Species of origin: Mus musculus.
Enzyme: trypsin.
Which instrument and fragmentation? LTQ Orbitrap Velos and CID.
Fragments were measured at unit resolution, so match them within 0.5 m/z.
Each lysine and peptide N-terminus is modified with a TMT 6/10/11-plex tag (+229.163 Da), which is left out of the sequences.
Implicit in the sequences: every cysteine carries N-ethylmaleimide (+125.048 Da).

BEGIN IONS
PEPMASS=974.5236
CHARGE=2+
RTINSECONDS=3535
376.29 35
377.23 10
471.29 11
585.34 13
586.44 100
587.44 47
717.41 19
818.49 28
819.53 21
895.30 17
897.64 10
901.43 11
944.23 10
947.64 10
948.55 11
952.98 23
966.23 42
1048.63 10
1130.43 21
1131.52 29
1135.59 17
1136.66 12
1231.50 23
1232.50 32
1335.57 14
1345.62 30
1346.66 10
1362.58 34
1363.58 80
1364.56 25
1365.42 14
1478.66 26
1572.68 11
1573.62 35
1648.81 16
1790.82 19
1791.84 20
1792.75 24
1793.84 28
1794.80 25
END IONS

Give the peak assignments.
y3 = 586.44 | y9 = 1363.58 | y3 13C = 587.44 | y1 = 376.29 | b10 = 1362.58 | b10-NH3 or y9-H2O = 1345.62 | y5 = 818.49 | y9 13C = 1364.56 | b9 = 1231.50 | b8 = 1130.43 | y4 = 717.41 | y8 = 1135.59 | b4 = 585.34 | y8 13C = 1136.66 | b12 = 1572.68 | b3 = 471.29 | y6 = 947.64 | y1 13C = 377.23 | y7 = 1048.63

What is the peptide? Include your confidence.
  AGLNCSTETMPIK (99%)

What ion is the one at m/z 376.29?
The peak at m/z 376.29 comes from y1, that is, the last residue (K), charge 1+.

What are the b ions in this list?
b3, b4, b8, b9, b10 and b12.